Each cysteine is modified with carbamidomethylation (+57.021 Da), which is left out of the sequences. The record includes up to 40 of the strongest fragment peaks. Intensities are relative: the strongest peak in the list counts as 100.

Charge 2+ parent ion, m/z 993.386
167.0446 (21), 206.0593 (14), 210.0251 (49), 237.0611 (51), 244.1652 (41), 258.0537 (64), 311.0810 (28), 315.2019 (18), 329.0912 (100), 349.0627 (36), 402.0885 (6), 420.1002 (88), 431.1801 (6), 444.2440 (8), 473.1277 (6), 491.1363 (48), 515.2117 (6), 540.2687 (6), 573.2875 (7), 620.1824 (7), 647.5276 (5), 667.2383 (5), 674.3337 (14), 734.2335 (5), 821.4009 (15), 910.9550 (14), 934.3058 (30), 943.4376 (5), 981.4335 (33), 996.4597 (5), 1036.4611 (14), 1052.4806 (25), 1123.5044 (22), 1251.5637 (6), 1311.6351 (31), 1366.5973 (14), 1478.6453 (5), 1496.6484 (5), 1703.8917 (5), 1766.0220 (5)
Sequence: (fo)-CCAAEDQAACFTEEAPK, probability 90%
Modifications: formylation on the N-terminus
Calculated monoisotopic mass: 1984.7601 Da
Matched intensity: 46%
Backbone bonds with an ion: 14 of 16
Measured neutral mass: 1984.757 Da
Order not shown by the fragments: C1-C2, P16-K17
Explained peaks:
244.17  y(2)
315.20  y(3)
349.06  b(2)
402.09  b(3)-H2O
420.10  b(3)
444.24  y(4)
473.13  b(4)-H2O
491.14  b(4)
573.29  y(5)
620.18  b(5)
674.33  y(6)
821.40  y(7)
934.31  b(8)
981.43  y(8)
1123.50  y(10)
1251.56  y(11)
1366.60  y(12)

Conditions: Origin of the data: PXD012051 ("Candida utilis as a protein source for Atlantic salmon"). Sample from Salmo salar. Sample conditions: material: blood plasma. Peptides were generated by digestion with trypsin. Spectra were acquired on Q Exactive.